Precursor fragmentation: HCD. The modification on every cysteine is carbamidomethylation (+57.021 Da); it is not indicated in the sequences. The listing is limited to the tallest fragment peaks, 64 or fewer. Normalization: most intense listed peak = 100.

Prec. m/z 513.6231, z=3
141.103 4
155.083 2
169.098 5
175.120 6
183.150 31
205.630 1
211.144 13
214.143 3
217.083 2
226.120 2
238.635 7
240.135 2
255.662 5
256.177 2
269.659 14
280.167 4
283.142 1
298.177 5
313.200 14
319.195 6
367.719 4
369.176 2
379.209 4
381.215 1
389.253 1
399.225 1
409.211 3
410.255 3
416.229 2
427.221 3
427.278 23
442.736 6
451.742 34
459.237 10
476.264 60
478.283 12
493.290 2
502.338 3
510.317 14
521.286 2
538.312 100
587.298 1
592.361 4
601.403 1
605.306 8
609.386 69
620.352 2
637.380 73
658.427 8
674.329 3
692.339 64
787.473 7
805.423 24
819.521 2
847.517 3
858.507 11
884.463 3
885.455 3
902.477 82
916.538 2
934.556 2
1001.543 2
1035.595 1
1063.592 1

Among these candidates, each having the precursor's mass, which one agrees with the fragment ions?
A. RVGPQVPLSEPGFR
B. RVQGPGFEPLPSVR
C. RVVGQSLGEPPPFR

The answer is RVGPQVPLSEPGFR, option A. b and y ions that find a matching peak: 22 for A, 6 for B and 2 for C.

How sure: almost certain, 99%
Identified fragments: {"155.083": "GP internal", "175.120": "y1", "183.150": "PL-CO internal", "205.630": "b4++", "211.144": "PL internal", "217.083": "SE internal", "226.120": "PQ internal", "238.635": "y4++", "256.177": "b2", "269.659": "b5++", "280.167": "PLS-H2O internal", "283.142": "GPQ internal", "298.177": "PLS internal", "313.200": "b3", "319.195": "b6++", "367.719": "b7++", "379.209": "y3", "410.255": "b4", "427.221": "PLSE internal", "442.736": "y8-H2O++", "451.742": "y8++", "459.237": "y4-NH3", "476.264": "y4", "510.317": "a5", "521.286": "b5-NH3", "538.312": "b5", "587.298": "y5-H2O", "605.306": "y5", "609.386": "a6", "620.352": "b6-NH3", "637.380": "b6", "674.329": "y6-H2O", "692.339": "y6", "805.423": "y7", "819.521": "a8", "847.517": "b8", "884.463": "y8-H2O", "885.455": "y8-NH3", "902.477": "y8", "916.538": "b9-H2O", "934.556": "b9", "1001.543": "y9", "1035.595": "a10", "1063.592": "b10"}
Apparently also in the isolation window: APAEGVLTLR, charge 2, m/z 513.80; its peaks: b2 169.098, b3 240.135, b4 369.176, y3 389.253, y4 502.338, y5 601.403, y6 658.427, y7 787.473, y8 858.507